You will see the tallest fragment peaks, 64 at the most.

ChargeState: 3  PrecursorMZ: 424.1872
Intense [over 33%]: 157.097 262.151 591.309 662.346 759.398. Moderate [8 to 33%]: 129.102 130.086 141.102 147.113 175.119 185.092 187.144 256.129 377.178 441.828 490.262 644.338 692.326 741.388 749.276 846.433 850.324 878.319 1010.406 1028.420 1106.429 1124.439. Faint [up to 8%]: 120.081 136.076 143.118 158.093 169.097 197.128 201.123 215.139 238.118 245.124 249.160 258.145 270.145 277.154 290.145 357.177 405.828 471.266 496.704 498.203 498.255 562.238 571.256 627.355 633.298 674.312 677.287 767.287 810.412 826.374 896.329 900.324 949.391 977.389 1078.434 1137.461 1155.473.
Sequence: EIGQSVDEVEK plus a calcium ion in place of two protons (+37.947 Da), site not determined, probability 0.90
Neutral mass: 1269.540 Da
Annotation:
| m/z | ion |
|---|---|
| 129.10 | y1-H2O |
| 130.09 | y1-NH3 |
| 147.11 | y1 |
| 215.14 | a2 |
| 258.15 | y2-H2O |
| 571.26 | y10 2+ |
| 749.28 | b7-H2O |
| 767.29 | b7 |
| 878.32 | b8-H2O |
| 896.33 | b8 |
| 977.39 | b9-H2O |
| 1010.41 | y9-H2O |
| 1028.42 | y9 |
| 1106.43 | b10-H2O |
| 1124.44 | b10 |

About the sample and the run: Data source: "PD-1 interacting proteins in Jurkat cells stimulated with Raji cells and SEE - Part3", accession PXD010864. The sample material stems from Homo sapiens. Sample details: strain: Jurkat T cells with Raji B cells; material: cell lysate; extract: Strep-Tactin affinity purification of PD-1 complexes. Proteolysis: trypsin. Instrument | Orbitrap Fusion Lumos. The software merged each recognised isotope cluster into one peak at charge 1.